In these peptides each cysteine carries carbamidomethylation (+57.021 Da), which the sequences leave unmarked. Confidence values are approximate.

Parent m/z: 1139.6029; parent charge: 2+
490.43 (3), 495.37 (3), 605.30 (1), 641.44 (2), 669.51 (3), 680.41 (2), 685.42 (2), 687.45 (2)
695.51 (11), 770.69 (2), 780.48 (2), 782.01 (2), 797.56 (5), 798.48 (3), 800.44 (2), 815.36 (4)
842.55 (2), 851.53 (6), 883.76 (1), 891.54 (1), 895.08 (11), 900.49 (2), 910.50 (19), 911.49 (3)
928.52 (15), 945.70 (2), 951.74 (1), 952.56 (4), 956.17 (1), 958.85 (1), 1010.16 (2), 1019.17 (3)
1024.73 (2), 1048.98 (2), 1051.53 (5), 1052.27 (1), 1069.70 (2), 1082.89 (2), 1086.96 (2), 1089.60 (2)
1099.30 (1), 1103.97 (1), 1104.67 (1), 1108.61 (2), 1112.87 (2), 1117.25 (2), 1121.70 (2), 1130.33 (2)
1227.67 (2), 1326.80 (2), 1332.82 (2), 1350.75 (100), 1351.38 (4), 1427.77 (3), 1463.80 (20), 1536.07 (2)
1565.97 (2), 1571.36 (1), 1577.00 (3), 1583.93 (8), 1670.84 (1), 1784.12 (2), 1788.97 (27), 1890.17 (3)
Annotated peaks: 490.43 b4 | 495.37 y4 | 685.42 b6-NH3 | 695.51 y6 | 797.56 b7-H2O | 815.36 b7 | 851.53 y8 | 895.08 y17^2 | 910.50 b8-H2O | 928.52 b8 | 945.70 y18^2 | 952.56 y9 | 1010.16 y19-H2O^2 | 1019.17 y19^2 | 1051.53 y10 | 1332.82 y13-H2O | 1350.75 y13 | 1427.77 b13 | 1463.80 y14 | 1565.97 b15-H2O | 1577.00 y15 | 1583.93 b15 | 1788.97 y17 | 1890.17 y18
Best match: IQFTPDLLPSDVTGVSIYNAK (99%)
Mods: none
Calculated monoisotopic mass: 2277.1893 Da
Share of listed intensity explained: 78%
Bonds covered: 11 of 20
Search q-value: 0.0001
Source protein: Uncharacterized protein YeaC (yeaC, P94474)
Protein positions: 70-90
Protein's organism: Bacillus subtilis
Precursor neutral mass: 2277.191 Da
Stretches of unproven order: I1-Q2, P5-D6, P9-D11, G14-V15, S16-I17, Y18-K21

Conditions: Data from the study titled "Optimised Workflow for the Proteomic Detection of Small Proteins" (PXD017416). The sample analysed here came from Bacillus subtilis subsp. subtilis str. 168. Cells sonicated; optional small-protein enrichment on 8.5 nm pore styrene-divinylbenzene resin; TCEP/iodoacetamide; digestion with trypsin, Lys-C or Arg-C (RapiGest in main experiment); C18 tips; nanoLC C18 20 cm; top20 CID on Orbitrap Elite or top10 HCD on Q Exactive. The sample: strain: 168 trp+; material: cells; extract: trypsin digest; method: LTQ Orbitrap Elite, CID. Enzyme: trypsin. Which fragmentation method? CID. Fragment m/z values are accurate only to about 0.5.